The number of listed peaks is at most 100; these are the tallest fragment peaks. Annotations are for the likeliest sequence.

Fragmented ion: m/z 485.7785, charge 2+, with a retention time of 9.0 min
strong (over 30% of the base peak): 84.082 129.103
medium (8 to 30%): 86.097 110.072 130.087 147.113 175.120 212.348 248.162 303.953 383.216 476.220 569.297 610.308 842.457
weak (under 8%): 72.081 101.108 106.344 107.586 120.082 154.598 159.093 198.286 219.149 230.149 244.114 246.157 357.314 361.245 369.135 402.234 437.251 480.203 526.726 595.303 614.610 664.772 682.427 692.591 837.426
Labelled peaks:
* 147.113 = y1
* 248.162 = y2
* 361.245 = y3
* 682.427 = y6
* 842.457 = y7
* 610.308 = b5
* 129.103 = y1-H2O
* 130.087 = y1-NH3
* 230.149 = y2-H2O
* 480.203 = b4-NH3
* 101.108 = a1
* 369.135 = internal C[+57.0215]AH
* 84.082 = imm K-NH3
* 86.097 = imm L/I
* 110.072 = imm H
Likeliest peptide: KC[+57.0215]AHILTK, probability 99%
Mods: carbamidomethylation on C2; Share of listed intensity explained: 66%; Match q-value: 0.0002; Protein's organism: Mus musculus; Observed mass: 969.542 Da; Order not fixed by the main ion series: A3-I5

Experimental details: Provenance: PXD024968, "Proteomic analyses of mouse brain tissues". The sample was obtained from Mus musculus. Tissue proteins run briefly into an SDS-PAGE gel, single band excised, trypsin digested; label-free shotgun LC-MS/MS on a Q Exactive HF; Mascot search against mouse SwissProt. The enzyme used for digestion was trypsin. Acquisition: HCD on Q Exactive HF.